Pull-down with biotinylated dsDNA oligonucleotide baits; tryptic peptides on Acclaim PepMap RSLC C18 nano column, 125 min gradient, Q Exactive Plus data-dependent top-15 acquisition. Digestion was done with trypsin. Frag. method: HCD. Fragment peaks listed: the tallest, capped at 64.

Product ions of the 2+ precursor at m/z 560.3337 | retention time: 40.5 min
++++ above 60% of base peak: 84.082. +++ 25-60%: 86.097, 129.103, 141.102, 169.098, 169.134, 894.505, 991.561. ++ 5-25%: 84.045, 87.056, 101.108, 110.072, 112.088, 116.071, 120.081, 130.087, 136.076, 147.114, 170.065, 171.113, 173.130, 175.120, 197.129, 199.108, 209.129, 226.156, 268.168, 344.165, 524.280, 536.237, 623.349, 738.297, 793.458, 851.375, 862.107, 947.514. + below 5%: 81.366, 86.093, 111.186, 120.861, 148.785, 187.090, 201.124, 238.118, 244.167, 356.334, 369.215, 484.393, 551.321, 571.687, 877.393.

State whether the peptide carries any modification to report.
No, none to report.

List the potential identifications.
- KPTGLVTFTR | confident

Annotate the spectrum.
175.120 [y1 +R], 524.280 [y4 +TFT], 623.349 [y5 +V], 793.458 [y7 +GL], 894.505 [y8 +T], 991.561 [y9 +P], 226.156 [b2 +KP], 209.129 [b2-NH3], 101.108 [a1], 551.321 [parent-H2O 2+], 369.215 [PTGL internal], 84.082 [imm. K-NH3], 86.097 [imm. L/I], 112.088 [imm. R-NH3], 120.081 [imm. F]

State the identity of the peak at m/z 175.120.
The ion at m/z 175.120 is y1, corresponding to the last residue (R), charge 1+.